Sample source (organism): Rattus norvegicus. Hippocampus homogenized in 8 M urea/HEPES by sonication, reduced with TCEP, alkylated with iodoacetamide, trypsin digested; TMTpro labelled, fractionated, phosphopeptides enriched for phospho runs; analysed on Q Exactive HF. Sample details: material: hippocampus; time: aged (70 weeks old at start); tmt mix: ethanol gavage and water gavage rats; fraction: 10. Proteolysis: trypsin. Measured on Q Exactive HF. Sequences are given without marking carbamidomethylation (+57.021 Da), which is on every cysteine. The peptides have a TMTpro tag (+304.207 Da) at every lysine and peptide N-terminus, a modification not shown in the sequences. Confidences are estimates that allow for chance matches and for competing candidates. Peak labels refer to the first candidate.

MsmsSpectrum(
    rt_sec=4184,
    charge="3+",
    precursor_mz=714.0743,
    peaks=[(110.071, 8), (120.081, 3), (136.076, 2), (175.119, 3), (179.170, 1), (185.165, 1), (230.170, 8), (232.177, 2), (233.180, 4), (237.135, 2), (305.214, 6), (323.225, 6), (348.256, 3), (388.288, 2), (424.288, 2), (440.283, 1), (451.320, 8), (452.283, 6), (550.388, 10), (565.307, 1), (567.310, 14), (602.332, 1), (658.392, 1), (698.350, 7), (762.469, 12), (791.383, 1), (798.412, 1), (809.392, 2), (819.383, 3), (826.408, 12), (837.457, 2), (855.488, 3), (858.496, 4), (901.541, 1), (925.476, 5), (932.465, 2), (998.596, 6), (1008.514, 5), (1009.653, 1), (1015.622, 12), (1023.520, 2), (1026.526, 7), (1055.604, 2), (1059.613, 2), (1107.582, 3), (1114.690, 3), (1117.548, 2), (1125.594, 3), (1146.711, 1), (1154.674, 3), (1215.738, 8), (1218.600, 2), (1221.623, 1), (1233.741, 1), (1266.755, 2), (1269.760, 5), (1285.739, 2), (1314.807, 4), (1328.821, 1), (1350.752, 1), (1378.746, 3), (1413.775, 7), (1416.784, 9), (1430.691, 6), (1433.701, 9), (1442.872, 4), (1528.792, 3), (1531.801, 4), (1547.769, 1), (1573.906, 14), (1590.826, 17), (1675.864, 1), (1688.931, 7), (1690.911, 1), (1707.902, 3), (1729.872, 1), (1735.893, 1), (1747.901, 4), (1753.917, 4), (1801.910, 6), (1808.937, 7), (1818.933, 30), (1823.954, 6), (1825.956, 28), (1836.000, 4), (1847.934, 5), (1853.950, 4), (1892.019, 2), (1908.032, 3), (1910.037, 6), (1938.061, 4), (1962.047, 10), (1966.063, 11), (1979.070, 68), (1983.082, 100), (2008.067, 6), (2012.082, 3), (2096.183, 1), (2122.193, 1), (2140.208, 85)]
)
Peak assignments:
y1 +K: 451.320
y2 +V: 550.388
y4 +PD: 762.469
y6 +PR: 1015.622
y7 +V: 1114.690
y8 +T: 1215.738
y9 +V: 1314.807
y10 +Q: 1442.872
y11 +M: 1573.906
y12 +D: 1688.931
b1 +F: 452.283
b2 +D: 567.310
b3 +M: 698.350
b4 +Q: 826.408
b5 +V: 925.476
b6 +T: 1026.526
b7 +V: 1125.594
b9 +PR: 1378.746
b11 +PD: 1590.826
y5-NH3: 901.541
y6-NH3: 998.596
b6-H2O: 1008.514
b7-H2O: 1107.582
a1: 424.288
a4: 798.412
a9: 1350.752
p: 2140.208
internal-PRPDV: 565.307
immonium F: 120.081
cleaved tag: 305.214
What it could be:
* FDMQVTVPRPDVK, very strong
Modified residues: only the fixed ones
Formula: C84[13C]14H160N20[15N]4O26S
Theoretical neutral mass: 2139.2007 Da
Error: +0.2 ppm
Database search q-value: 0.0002